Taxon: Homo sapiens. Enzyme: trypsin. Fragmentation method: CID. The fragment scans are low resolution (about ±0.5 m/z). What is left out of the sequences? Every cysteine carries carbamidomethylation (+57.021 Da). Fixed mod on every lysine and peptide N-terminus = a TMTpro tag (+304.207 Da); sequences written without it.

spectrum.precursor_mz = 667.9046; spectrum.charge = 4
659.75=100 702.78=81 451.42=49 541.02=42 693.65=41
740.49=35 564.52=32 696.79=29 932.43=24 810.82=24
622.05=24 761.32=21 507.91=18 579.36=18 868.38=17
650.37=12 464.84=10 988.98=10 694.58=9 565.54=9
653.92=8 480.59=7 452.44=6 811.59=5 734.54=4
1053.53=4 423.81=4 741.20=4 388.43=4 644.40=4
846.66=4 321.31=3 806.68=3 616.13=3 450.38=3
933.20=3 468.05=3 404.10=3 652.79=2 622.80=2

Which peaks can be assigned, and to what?
451.42 y1, 564.52 y2, 693.65 y3, 806.68 y4, 404.10 y4++, 468.05 y5++, 846.66 b5, 696.79 b7++, 761.32 b8++, 810.82 b9++, 868.38 b10++, 932.43 b11++, 988.98 b12++, 1053.53 b13++, 452.44 y1 isotope, 565.54 y2 isotope, 694.58 y3 isotope

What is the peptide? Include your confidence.
LLDEALKEVDQIELK
Estimated probability: 0.99
Also possible: none